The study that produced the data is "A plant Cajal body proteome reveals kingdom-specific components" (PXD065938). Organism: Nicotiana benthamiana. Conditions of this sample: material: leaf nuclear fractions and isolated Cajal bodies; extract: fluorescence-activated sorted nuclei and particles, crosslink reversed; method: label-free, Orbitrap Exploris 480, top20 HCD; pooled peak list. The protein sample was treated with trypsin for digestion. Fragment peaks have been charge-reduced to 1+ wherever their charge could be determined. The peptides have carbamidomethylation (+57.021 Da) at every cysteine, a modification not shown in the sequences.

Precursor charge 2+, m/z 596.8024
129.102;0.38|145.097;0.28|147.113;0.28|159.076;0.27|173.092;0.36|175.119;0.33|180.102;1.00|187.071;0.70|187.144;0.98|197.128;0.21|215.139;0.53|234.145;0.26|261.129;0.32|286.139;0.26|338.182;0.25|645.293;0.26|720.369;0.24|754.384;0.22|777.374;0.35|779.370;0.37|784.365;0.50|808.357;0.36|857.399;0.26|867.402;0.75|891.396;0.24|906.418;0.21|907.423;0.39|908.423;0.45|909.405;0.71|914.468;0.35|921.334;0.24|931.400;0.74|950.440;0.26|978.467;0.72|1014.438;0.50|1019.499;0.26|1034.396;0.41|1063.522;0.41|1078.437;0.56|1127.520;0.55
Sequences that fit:
1) TLAQEM[Oxidation]QVTR	90%
PTMs: oxidation on M6
Mass error: -1.3 ppm
Matched intensity: 23%
Bonds covered: 4 of 9
Neutral mass: 1191.590 Da
Order not fixed by the main ion series: T1-L2, E5-T9
Peak assignments: y1 175.119, y6 779.370, y7 907.423, y8 978.467, b2 215.139, y8-CH4SO 914.468, b2-H2O 197.128, a2 187.144